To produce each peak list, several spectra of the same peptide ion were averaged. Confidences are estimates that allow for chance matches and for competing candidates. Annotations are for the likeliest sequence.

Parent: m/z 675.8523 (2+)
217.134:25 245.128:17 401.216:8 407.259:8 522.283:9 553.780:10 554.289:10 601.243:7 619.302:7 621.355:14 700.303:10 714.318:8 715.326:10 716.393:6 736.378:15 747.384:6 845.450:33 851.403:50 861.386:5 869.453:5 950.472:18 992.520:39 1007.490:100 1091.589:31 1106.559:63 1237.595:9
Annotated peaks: y3 407.26; y4 522.28; y5 621.36; y6 736.38; y7 851.40; y8 950.47; y9 1007.49; y10 1106.56; y10(2+) 553.78; y11 1237.60; y11(2+) 619.30; b2 245.13; b4 401.22; a2 217.13; y10(2+) M+1 554.29
Possible sequences:
1. LMVGVDDVDLFK, probability 99%
Mods: none; Formula: C61H99N13O19S; Share of listed intensity explained: 70%; Bonds covered: 9 of 11; Order taken from the database: L10-K12

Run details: Sample organism: Zea mays. How were the ions fragmented? By CID.